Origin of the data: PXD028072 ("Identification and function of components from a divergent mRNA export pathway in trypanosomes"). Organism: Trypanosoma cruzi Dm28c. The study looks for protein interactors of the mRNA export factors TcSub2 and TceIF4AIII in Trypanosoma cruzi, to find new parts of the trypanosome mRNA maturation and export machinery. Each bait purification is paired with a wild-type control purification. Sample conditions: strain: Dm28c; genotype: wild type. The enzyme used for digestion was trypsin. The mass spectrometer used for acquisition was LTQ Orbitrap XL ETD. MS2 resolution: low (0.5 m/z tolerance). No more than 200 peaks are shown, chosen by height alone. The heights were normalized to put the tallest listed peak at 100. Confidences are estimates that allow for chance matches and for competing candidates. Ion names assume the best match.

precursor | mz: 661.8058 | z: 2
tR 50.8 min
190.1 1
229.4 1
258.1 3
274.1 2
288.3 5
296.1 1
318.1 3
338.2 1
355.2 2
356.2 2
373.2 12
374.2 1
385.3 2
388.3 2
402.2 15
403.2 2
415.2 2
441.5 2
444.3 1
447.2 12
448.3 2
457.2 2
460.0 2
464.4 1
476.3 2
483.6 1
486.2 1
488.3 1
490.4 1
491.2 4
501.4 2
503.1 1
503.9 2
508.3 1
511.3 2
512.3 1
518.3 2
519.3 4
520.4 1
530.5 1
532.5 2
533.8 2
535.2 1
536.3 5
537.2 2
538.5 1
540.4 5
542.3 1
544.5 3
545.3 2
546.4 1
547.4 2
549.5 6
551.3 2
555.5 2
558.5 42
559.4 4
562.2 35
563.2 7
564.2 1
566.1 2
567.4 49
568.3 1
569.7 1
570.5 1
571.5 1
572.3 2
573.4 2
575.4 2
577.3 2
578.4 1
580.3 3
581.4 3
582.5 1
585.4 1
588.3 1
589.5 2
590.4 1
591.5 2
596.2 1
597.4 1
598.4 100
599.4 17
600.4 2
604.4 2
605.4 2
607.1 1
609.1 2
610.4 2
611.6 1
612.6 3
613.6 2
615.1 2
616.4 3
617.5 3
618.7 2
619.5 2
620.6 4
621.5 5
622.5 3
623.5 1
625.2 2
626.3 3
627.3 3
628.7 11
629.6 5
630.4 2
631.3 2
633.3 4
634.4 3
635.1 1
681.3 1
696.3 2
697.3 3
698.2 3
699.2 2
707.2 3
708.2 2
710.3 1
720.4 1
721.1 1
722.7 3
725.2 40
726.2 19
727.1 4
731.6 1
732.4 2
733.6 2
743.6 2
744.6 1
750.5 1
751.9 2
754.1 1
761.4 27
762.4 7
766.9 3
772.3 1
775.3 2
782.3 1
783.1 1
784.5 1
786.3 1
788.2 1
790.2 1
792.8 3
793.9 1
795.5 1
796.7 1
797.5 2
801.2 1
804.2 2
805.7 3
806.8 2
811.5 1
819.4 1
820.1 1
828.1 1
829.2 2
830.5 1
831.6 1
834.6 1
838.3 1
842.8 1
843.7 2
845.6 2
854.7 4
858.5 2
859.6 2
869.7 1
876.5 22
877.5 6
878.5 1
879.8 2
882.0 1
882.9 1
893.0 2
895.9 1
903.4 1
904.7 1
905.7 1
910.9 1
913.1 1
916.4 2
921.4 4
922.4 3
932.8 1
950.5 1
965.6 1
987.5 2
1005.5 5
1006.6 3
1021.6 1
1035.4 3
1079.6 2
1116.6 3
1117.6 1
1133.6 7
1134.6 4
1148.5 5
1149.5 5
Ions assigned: y2 = 288.3; y3 = 402.2; y5 = 598.4; y6 = 761.4; y7 = 876.5; y8 = 1005.5; y9 = 1133.6; y9(2+) = 567.4; b2 = 318.1; b3 = 447.2; b4 = 562.2; b5 = 725.2; b7 = 921.4; b8 = 1035.4; b9 = 1148.5; y7-18 = 858.5; y8-18 = 987.5; y9-18(2+) = 558.5; b5-18 = 707.2; y3 13C = 403.2; b3 13C = 448.3; b4 13C = 563.2; y5 13C = 599.4; b5 13C = 726.2; y6 13C = 762.4; y7-18 13C = 859.6; y7 13C = 877.5; b7 13C = 922.4; y8 13C = 1006.6; y9 13C = 1134.6
Assignment: (+42.01)-M(+15.99)QEDYPVNLR, 0.99
Mods: acetylation on the N-terminus and oxidation on M1
Theoretical neutral mass: 1321.5973 Da
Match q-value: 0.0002
Organism: Trypanosoma cruzi
Neutral mass: 1321.597 Da
Residues the ladder does not order: P6-V7